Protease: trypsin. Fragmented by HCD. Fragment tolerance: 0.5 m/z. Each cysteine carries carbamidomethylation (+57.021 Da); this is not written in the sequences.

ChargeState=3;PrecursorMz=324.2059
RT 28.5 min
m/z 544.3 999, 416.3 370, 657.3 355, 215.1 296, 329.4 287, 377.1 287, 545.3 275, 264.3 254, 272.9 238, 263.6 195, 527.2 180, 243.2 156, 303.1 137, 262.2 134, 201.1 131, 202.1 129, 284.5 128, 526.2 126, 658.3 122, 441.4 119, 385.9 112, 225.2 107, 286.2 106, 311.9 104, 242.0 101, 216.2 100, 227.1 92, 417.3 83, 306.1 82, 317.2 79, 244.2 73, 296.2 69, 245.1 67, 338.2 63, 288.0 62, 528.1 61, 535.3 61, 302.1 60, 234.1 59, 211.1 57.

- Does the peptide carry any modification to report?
  None.

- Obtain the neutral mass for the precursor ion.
  The expression (m/z − 1.00728) × 3 evaluates to 969.596 Da.

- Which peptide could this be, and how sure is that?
  AELIQLKR 99%

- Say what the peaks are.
  201.1 is b2, 272.9 is y4++, 286.2 is a3 or y2-NH3, 296.2 is b3-H2O, 303.1 is y2, 329.4 is y5++, 385.9 is y6++, 416.3 is y3, 417.3 is y3 isotope, 544.3 is y4, 545.3 is y4 isotope, 657.3 is y5, 658.3 is y5 isotope

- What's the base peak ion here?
  mz=544.3; ion=y4; description=the last 4 residues (QLKR), charge 1+

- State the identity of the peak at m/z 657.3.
  Identity of m/z 657.3: y5 - the last 5 residues (IQLKR), charge 1+.

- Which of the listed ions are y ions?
  y2, y3, y4, y5 and y6.

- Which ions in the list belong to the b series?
  b2.